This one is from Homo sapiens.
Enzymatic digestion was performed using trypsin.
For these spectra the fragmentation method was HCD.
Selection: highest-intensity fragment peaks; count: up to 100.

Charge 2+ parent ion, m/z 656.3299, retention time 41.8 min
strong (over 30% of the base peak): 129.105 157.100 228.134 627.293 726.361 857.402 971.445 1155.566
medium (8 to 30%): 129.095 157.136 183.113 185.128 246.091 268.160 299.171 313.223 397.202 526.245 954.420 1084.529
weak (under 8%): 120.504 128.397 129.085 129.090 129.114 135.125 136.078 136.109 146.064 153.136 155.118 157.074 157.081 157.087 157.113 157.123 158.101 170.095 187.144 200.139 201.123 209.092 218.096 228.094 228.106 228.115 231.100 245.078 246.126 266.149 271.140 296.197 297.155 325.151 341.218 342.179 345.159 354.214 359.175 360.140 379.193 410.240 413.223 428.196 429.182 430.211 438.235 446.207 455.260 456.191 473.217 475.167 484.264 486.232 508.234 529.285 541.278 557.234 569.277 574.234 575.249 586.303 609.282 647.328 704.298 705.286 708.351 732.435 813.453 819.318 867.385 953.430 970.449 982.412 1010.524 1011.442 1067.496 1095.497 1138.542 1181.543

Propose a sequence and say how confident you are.
GVAINMVTEEDK[Label:13C(6)] (confidence 0.99)

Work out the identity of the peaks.
ion	m/z
a2	129.105
y1-H2O	135.125
y1	153.136
b2	157.100
internal AI-CO	157.136
internal VT-H2O	183.113
internal AI	185.128
a3	200.139
internal VT	201.123
internal NM-CO	218.096
b3	228.134
internal TE	231.100
internal ED	245.078
internal NM	246.091
y2	268.160
internal AIN	299.171
a4	313.223
b4	341.218
internal NMV	345.159
internal INM	359.175
internal TEE	360.140
y3-H2O	379.193
y3	397.202
internal AINM	430.211
b5-NH3	438.235
internal NMVT	446.207
b5	455.260
internal TEED	475.167
y4-H2O	508.234
y4	526.245
b6-NH3	569.277
b6	586.303
y5-H2O	609.282
y5	627.293
parent-H2O++	647.328
y6-H2O	708.351
y6	726.361
y7	857.402
y8-H2O	953.430
y8-NH3	954.420
y8	971.445
y9-NH3	1067.496
y9	1084.529
y10-NH3	1138.542
y10	1155.566

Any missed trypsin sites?
Missed sites: 0.